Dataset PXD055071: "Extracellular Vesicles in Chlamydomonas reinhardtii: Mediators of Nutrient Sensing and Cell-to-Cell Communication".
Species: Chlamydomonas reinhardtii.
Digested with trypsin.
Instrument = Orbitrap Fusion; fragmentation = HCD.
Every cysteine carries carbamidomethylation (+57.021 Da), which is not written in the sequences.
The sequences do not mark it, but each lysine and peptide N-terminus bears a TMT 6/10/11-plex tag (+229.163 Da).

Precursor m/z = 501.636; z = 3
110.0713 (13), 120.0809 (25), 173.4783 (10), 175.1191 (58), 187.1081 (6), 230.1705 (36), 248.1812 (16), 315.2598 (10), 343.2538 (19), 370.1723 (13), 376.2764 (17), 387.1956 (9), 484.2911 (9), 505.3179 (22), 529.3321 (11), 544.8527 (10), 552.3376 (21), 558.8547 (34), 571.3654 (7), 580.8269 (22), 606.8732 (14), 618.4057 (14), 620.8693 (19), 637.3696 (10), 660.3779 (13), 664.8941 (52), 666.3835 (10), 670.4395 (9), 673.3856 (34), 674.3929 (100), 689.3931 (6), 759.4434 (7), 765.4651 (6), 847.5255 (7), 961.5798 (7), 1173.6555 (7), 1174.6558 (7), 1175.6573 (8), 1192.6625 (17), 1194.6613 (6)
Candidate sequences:
- LWMVKPDR: high
Explained intensity: 39%
Protein: 4Fe-4S ferredoxin-type domain-containing protein (CHLRE_03g204450v5, A0A2K3DZ46)
Protein's organism: Chlamydomonas reinhardtii
Explained peaks: 175.1191 y1 | 230.1705 tag ion | 315.2598 a1 | 343.2538 b1 | 370.1723 y3-NH3 | 387.1956 y3 | 529.3321 b2 | 558.8547 b5²⁺ | 580.8269 y7²⁺ | 660.3779 b3 | 664.8941 b7²⁺ | 759.4434 b4